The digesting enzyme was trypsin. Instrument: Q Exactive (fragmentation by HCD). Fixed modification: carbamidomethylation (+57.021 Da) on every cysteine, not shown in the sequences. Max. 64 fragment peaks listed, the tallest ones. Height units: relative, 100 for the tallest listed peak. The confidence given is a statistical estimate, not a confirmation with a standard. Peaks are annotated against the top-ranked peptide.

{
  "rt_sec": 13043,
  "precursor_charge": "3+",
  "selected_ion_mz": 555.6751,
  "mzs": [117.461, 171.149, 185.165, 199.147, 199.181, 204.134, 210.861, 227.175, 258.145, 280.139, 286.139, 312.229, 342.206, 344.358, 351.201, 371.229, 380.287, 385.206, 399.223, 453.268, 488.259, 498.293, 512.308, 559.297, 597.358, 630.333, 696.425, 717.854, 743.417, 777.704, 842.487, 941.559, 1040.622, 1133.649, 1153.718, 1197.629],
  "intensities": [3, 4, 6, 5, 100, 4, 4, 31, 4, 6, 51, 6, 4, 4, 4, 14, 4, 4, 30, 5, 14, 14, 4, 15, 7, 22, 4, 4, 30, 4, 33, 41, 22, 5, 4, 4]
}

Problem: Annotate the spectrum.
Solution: 204.13 -> y2, 351.20 -> y3, 488.26 -> y4, 559.30 -> y5, 630.33 -> y6, 743.42 -> y7, 842.49 -> y8, 941.56 -> y9, 1040.62 -> y10, 227.18 -> b2, 399.22 -> b4, 512.31 -> b5, 199.18 -> a2, 371.23 -> a4, 280.14 -> internal-AAH, 286.14 -> internal-LGD, 312.23 -> internal-LVV

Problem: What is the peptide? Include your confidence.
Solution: LLGDILVVVLAAHFGK
P(correct): 0.99
Other contenders: n/a

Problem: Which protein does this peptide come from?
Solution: Hemoglobin subunit beta (B5G112), residues 106 to 121 (other genes whose proteins hold it: 1).

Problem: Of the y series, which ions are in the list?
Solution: y2, y3, y4, y5, y6, y7, y8, y9 and y10.

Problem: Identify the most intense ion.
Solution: m/z 199.181 corresponds to a2, i.e. the first 2 residues (LL), charge 1+, minus CO.

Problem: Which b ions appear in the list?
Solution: b2, b4 and b5.